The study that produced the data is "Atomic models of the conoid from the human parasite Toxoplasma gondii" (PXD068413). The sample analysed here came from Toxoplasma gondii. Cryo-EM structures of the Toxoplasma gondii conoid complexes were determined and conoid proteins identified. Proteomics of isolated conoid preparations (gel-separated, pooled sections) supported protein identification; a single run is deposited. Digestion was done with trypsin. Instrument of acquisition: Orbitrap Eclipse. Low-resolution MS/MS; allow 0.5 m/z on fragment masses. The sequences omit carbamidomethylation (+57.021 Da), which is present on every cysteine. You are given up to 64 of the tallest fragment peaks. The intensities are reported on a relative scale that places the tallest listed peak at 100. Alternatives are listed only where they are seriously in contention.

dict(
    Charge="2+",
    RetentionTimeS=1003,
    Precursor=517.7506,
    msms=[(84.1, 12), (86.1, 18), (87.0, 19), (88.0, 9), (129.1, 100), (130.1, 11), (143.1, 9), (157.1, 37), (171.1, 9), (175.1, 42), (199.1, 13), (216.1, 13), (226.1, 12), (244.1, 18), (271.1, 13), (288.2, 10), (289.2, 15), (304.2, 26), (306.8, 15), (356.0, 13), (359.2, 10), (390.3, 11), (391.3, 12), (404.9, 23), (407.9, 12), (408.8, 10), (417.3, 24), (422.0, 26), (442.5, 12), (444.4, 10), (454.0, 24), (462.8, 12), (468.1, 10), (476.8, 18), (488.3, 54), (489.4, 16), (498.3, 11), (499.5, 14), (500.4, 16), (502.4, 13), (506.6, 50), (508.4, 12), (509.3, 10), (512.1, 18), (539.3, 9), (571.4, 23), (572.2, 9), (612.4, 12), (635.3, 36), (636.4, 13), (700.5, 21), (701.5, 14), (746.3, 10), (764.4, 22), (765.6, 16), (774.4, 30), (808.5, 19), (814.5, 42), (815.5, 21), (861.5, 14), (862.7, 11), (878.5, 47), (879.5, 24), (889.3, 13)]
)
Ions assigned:
- 175.1: y1 +R
- 304.2: y2 +E
- 417.3: y3 +I
- 488.3: y4 +A
- 635.3: y5 +M(ox)
- 764.4: y6 +E
- 878.5: y7 +N
- 157.1: b2 +GV
- 271.1: b3 +N
- 746.3: y6-H2O
- 129.1: a2
- 86.1: Imm-L/I
- 636.4: y5 13C
- 879.5: y7 13C
Best candidate: GVNEM(ox)AIER
Probability correct: 99%
Modified residues: oxidation on M5 | Elemental formula: C41H71N13O16S | Theoretical neutral mass: 1033.4862 Da | Share of listed intensity explained: 37% | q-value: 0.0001 | Source protein: Dipeptidyl peptidase 1 (CPC2, A0A125YLA1) | Precursor neutral mass: 1033.487 Da